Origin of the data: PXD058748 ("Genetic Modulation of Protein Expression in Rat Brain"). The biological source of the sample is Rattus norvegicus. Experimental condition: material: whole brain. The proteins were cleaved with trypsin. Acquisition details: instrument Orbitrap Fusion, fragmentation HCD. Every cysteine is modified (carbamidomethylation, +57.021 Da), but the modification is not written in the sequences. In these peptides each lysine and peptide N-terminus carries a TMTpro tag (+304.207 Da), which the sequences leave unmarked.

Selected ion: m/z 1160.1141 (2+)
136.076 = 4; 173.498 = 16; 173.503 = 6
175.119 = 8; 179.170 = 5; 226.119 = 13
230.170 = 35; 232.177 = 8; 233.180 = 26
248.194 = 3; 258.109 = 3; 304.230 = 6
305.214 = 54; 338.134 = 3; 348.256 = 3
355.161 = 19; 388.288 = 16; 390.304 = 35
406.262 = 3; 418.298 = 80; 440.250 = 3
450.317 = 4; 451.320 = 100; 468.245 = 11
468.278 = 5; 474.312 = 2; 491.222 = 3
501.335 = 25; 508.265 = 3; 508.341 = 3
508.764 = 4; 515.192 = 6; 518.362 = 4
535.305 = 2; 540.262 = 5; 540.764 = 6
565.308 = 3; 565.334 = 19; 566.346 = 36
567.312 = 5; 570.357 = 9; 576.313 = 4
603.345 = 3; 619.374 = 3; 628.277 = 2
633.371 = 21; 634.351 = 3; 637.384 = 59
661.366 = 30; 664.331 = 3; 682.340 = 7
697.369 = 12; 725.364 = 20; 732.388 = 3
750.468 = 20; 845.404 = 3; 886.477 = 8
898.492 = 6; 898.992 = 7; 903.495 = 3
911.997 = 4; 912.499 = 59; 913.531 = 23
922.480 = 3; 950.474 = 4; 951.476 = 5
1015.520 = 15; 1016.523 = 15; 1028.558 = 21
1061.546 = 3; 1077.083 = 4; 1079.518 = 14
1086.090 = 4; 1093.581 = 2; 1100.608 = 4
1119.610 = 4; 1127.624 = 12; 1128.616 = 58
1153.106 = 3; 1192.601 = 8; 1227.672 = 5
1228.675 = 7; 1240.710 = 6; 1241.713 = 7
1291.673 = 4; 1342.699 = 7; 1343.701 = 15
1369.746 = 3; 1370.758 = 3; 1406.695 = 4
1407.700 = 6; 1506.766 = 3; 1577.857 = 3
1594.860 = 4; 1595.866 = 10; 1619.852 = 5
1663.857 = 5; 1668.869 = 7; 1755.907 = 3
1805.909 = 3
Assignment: LM[+15.9949]CPQEIVDYIADK (confidence 99%)
Monoisotopic mass: 2318.2147 Da | Precursor mass error: -0.5 ppm | Share of listed intensity explained: 62% | Cleavages seen: 12 of 13 | From protein: Acyl carrier protein (Ndufab1, A6I8V9) | Protein positions: 138-151 | Protein's organism: Rattus norvegicus | Order not fixed by the main ion series: P4-Q5
Peak labels: 451.320 y1, 566.346 y2, 637.384 y3, 750.468 y4, 913.531 y5, 1028.558 y6, 1127.624 y7, 1240.710 y8, 1369.746 y9, 1594.860 y11, 951.476 y13++, 418.298 b1, 565.334 b2, 725.364 b3, 950.474 b5, 1079.518 b6, 1192.601 b7, 1291.673 b8, 1406.695 b9, 619.374 y3-H2O, 501.335 b2-CH4SO, 661.366 b3-CH4SO, 886.477 b5-CH4SO, 1015.520 b6-CH4SO, 1227.672 b8-CH4SO, 1342.699 b9-CH4SO, 390.304 a1, 697.369 a3, 922.480 a5, 226.119 PQ internal, 258.109 QE internal, 355.161 PQE internal, 468.245 PQEI internal, 515.192 CPQE internal, 567.312 PQEIV internal, 682.340 PQEIVD internal, 136.076 Imm-Y, 305.214 tag ion, 1016.523 b6-CH4SO M+1, 1228.675 b8-CH4SO M+1, 1241.713 y8 M+1, 1370.758 y9 M+1, 1407.700 b9 M+1